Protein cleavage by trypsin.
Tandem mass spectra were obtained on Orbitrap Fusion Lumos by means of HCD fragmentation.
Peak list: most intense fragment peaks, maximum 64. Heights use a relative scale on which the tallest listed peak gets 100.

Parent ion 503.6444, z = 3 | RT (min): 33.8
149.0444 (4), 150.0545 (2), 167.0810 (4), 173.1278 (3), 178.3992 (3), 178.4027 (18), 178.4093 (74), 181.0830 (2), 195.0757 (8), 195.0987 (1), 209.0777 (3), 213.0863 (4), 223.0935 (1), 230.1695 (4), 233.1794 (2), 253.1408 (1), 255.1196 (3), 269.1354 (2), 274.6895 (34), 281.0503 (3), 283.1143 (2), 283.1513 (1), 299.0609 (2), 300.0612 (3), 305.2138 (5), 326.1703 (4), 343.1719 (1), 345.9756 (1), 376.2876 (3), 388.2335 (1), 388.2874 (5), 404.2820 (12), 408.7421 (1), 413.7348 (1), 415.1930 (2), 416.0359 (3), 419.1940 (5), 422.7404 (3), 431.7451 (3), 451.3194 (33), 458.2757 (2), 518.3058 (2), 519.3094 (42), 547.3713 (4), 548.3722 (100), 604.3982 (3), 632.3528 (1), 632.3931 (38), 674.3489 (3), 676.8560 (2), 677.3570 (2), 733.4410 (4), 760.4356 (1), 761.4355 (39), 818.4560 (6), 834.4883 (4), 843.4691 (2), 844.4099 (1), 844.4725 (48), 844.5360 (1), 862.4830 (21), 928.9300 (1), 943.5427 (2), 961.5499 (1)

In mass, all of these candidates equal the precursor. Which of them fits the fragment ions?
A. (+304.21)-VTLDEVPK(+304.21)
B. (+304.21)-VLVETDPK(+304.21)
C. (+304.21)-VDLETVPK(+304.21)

(+304.21)-VDLETVPK(+304.21), choice C. Series b and y, matched ions: 7 for A, 5 for B and 9 for C.

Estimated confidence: very strong, 99%
Ion assignments:
ion	m/z
y1	451.3194
y2	548.3722
y2(2+)	274.6895
b1	404.2820
b2	519.3094
b3	632.3931
b4	761.4355
b5	862.4830
b6	961.5499
b5-H2O	844.4725
b6-H2O	943.5427
a1	376.2876
a3	604.3982
a4	733.4410
a5	834.4883
intact tag	305.2138